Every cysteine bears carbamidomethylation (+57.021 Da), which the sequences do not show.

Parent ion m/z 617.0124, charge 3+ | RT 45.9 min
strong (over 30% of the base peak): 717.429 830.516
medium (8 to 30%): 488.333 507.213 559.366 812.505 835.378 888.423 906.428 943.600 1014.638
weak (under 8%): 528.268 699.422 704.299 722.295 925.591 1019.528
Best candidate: SQYLDDIAILTGATVIR, good
Monoisotopic mass: 1847.9993 Da
Explained intensity: 86%
Bonds covered: 5 of 16
Observed mass: 1848.015 Da
What each peak is: [(507.213, "int YLDD"), (559.366, "y5"), (699.422, "y7-H2O"), (704.299, "b6-H2O"), (717.429, "y7"), (812.505, "y8-H2O"), (830.516, "y8"), (888.423, "b8-H2O"), (906.428, "b8"), (925.591, "y9-H2O"), (943.600, "y9"), (1014.638, "y10")]

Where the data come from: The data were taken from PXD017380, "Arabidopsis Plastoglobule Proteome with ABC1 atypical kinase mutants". In terms of species, the sample is from Arabidopsis thaliana. Sample details: strain: Col-0; time: 2.5 weeks growth; medium: soil, 16 hour photoperiod. The enzyme used for digestion was trypsin. What were the spectra measured on? Q Exactive.